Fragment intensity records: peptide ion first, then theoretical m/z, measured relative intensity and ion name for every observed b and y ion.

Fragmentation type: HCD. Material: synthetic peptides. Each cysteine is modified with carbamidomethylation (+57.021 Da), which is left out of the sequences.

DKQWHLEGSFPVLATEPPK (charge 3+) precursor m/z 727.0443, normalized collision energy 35
147.113 8 <y(1)> / 244.129 4 <b(2)> / 244.166 19 <y(2)> / 341.218 100 <y(3)> / 348.167 4 <b(5)^2+> /
372.188 3 <b(3)> / 404.709 1 <b(6)^2+> / 469.230 3 <b(7)^2+> / 470.261 4 <y(4)> / 476.279 12 <y(9)^2+> /
497.741 3 <b(8)^2+> / 541.257 6 <b(9)^2+> / 558.267 2 <b(4)> / 571.309 7 <y(5)> / 593.329 4 <y(11)^2+> /
614.791 5 <b(10)^2+> / 642.346 19 <y(6)> / 663.317 4 <b(11)^2+> / 695.326 7 <b(5)> / 712.852 2 <b(12)^2+> /
755.430 27 <y(7)> / 808.410 4 <b(6)> / 854.498 9 <y(8)> / 937.453 2 <b(7)> / 951.551 15 <y(9)> /
994.474 1 <b(8)> / 1081.506 4 <b(9)> / 1228.575 5 <b(10)>

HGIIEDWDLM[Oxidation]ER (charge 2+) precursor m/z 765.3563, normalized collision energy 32
175.119 13 <y(1)> / 195.088 100 <b(2)> / 304.162 3 <y(2)> / 308.172 70 <b(3)> / 421.256 22 <b(4)> /
451.197 2 <y(3)> / 550.298 10 <b(5)> / 564.281 18 <y(4)> / 665.325 14 <b(6)> / 679.308 4 <y(5)> /
851.405 3 <b(7)> / 865.387 16 <y(6)> / 966.432 9 <b(8)> / 980.414 11 <y(7)> / 1079.516 3 <b(9)> /
1109.457 17 <y(8)> / 1222.541 22 <y(9)> / 1335.625 8 <y(10)> / 1392.646 16 <y(11)>

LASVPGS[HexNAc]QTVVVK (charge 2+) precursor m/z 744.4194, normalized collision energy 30
147.113 9 <y(1)> / 185.128 72 <b(2)> / 246.181 11 <y(2)> / 272.160 100 <b(3)> / 345.250 11 <y(3)> /
371.229 24 <b(4)> / 444.318 13 <y(4)> / 545.366 20 <y(5)> / 673.424 12 <y(6)>

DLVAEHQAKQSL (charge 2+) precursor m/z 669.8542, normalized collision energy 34
110.071 8 <immonium H> / 132.102 13 <y(1)> / 219.134 19 <y(2)> / 229.118 100 <b(2)> / 328.187 42 <b(3)> /
347.193 9 <y(3)> / 399.224 12 <b(4)> / 406.225 8 <y(7)^2+> / 470.746 2 <y(8)^2+> / 475.287 10 <y(4)> /
506.265 10 <y(9)^2+> / 528.266 3 <b(5)> / 546.325 10 <y(5)> / 555.799 12 <y(10)^2+> / 560.791 12 <b(10)^2+> /
604.307 8 <b(11)^2+> / 612.341 2 <y(11)^2+> / 665.325 22 <b(6)> / 674.383 7 <y(6)> / 793.384 27 <b(7)> /
811.442 17 <y(7)> / 864.421 17 <b(8)> / 940.485 6 <y(8)> / 992.516 10 <b(9)> / 1011.522 15 <y(9)> /
1110.590 6 <y(10)> / 1120.575 1 <b(10)>

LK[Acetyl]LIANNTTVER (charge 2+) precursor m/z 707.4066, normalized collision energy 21
175.119 6 <y(1)> / 284.197 100 <b(2)> / 304.162 11 <y(2)> / 397.281 73 <b(3)> / 403.230 6 <y(3)> /
504.278 7 <y(4)> / 510.365 31 <b(4)> / 565.812 6 <y(10)^2+> / 581.402 13 <b(5)> / 605.325 7 <y(5)> /
650.865 15 <y(11)^2+> / 695.445 4 <b(6)> / 719.368 10 <y(6)> / 809.488 3 <b(7)> / 833.411 28 <y(7)> /
904.448 69 <y(8)> / 910.536 2 <b(8)> / 1011.583 1 <b(9)> / 1017.532 59 <y(9)> / 1110.652 2 <b(10)> /
1130.616 82 <y(10)> / 1239.694 2 <b(11)>

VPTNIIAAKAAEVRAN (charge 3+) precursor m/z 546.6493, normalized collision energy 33
133.061 6 <y(1)> / 197.128 13 <b(2)> / 298.176 4 <b(3)> / 360.199 4 <y(3)> / 412.219 4 <b(4)> /
429.743 15 <y(8)^2+> / 459.267 25 <y(4)> / 465.262 9 <y(9)^2+> / 490.300 2 <b(10)^2+> / 500.780 23 <y(10)^2+> /
525.303 6 <b(5)> / 557.322 49 <y(11)^2+> / 588.310 23 <y(5)> / 613.864 21 <y(12)^2+> / 638.387 4 <b(6)> /
659.347 49 <y(6)> / 670.886 55 <y(13)^2+> / 709.424 4 <b(7)> / 721.410 100 <y(14)^2+> / 730.384 75 <y(7)> /
769.936 70 <y(15)^2+> / 780.461 4 <b(8)> / 858.479 15 <y(8)> / 929.516 13 <y(9)> / 1000.553 26 <y(10)> /
1113.637 11 <y(11)> / 1226.722 2 <y(12)>

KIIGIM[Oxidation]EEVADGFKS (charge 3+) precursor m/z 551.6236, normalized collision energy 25
106.050 12 <y(1)> / 234.145 16 <y(2)> / 242.186 8 <b(2)> / 312.653 8 <y(6)^2+> / 336.709 19 <b(6)^2+> /
355.270 29 <b(3)> / 362.187 10 <y(7)^2+> / 381.213 2 <y(3)> / 401.231 10 <b(7)^2+> / 412.292 6 <b(4)> /
438.235 28 <y(4)> / 465.752 33 <b(8)^2+> / 515.286 15 <b(9)^2+> / 525.376 67 <b(5)> / 550.805 4 <b(10)^2+> /
553.262 51 <y(5)> / 564.747 25 <y(10)^2+> / 608.318 2 <b(11)^2+> / 624.299 100 <y(6)> / 649.800 3 <y(12)^2+> /
672.411 13 <b(6)> / 706.342 7 <y(13)^2+> / 723.367 52 <y(7)> / 774.411 3 <b(14)^2+> / 801.454 19 <b(7)> /
852.410 15 <y(8)> / 930.496 41 <b(8)> / 981.452 16 <y(9)> / 1029.565 10 <b(9)> / 1419.719 3 <b(13)>

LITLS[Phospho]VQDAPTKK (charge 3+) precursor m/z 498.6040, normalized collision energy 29
147.113 39 <y(1)> / 227.175 88 <b(2)> / 275.208 22 <y(2)> / 473.308 97 <y(4)> / 527.252 25 <y(9)^2+> /
544.345 52 <y(5)> / 634.318 100 <y(11)^2+> / 659.372 73 <y(6)> / 690.860 39 <y(12)^2+> / 787.431 73 <y(7)> /
886.499 26 <y(8)> / 1053.498 19 <y(9)>

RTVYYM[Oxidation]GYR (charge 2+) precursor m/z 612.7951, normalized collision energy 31
175.119 100 <y(1)> / 258.156 5 <b(2)> / 338.182 4 <y(2)> / 357.224 14 <b(3)> / 395.204 20 <y(3)> /
415.697 10 <b(6)^2+> / 444.208 3 <b(7)^2+> / 520.288 29 <b(4)> / 683.351 46 <b(5)> / 705.302 6 <y(5)> /
830.387 29 <b(6)> / 868.366 15 <y(6)> / 887.408 31 <b(7)> / 967.434 15 <y(7)> / 1050.471 26 <b(8)> /
1068.482 37 <y(8)>

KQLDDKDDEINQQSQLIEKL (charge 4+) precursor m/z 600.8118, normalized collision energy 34
132.102 77 <y(1)> / 243.140 33 <b(4)^2+> / 251.665 7 <y(4)^2+> / 257.161 13 <b(2)> / 260.197 100 <y(2)> /
370.245 23 <b(3)> / 372.237 7 <y(6)^2+> / 389.239 67 <y(3)> / 422.214 10 <b(7)^2+> / 479.727 37 <b(8)^2+> /
481.563 13 <b(12)^3+> / 485.272 27 <b(4)> / 502.324 60 <y(4)> / 544.249 93 <b(9)^2+> / 553.260 13 <b(14)^3+> /
600.791 67 <b(10)^2+> / 615.408 53 <y(5)> / 657.812 40 <b(11)^2+> / 721.842 27 <b(12)^2+> / 728.394 13 <b(6)> /
743.466 13 <y(6)> / 779.410 7 <y(13)^2+> / 785.871 7 <b(13)^2+> / 829.387 7 <b(14)^2+> / 830.498 40 <y(7)> /
843.421 10 <b(7)> / 893.416 7 <b(15)^2+> / 1087.490 10 <b(9)> / 1200.574 7 <b(10)>